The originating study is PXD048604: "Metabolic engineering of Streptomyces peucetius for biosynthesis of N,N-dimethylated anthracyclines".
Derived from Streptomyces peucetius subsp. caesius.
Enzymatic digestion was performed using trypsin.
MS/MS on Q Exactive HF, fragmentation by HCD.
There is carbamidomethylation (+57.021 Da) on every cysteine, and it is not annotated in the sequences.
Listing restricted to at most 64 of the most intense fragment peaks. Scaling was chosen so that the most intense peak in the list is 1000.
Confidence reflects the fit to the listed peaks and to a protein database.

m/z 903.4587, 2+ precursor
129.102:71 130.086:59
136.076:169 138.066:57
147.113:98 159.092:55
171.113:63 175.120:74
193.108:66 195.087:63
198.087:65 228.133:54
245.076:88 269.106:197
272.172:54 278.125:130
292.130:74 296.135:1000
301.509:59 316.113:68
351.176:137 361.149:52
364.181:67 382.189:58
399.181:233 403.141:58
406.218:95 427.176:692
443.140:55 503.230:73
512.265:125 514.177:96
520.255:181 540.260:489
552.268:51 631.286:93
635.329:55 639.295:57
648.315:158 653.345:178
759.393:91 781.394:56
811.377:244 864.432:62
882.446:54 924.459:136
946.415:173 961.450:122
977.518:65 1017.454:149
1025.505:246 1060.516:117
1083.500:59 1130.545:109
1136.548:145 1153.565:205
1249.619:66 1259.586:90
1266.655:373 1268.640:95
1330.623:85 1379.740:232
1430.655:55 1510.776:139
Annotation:
mz,ion
129.102,y1-H2O
130.086,y1-NH3
136.076,imm. Y
147.113,y1
195.087,int GH
269.106,int HM
278.125,b3-H2O
292.130,int YQ
296.135,b3
382.189,int HMI
399.181,a4
403.141,int QNC
406.218,y3
427.176,b4
503.230,y4-NH3
512.265,a5
520.255,y4
540.260,b5
631.286,y5-NH3
635.329,b6-H2O
648.315,y5
653.345,b6
781.394,b7
811.377,y6
864.432,b8-H2O
882.446,b8
924.459,y7
977.518,b9-H2O
1025.505,y8
1136.548,y9-NH3
1153.565,y9
1249.619,y10-NH3
1266.655,y10
1268.640,b11-H2O
1379.740,y11
1510.776,y12
Candidates:
* TGHMILQTLYQNCVK - firm
PTMs: only the fixed ones
Calculated monoisotopic mass: 1804.8964 Da
Precursor mass error: +3.6 ppm
Bond coverage: 11 of 14
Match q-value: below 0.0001
Species: Streptomyces peucetius
Stretches of unproven order: T1-H3, C13-V14
Probable second peptide in the scan: VAGSYAELAGSYSFEEK, charge 2, m/z 904.43; its peaks: b2 171.113, b3 228.133, y4 552.268, y5 639.295, y8 946.415, y9 1017.454, y10 1130.545, y11 1259.586, y12 1330.623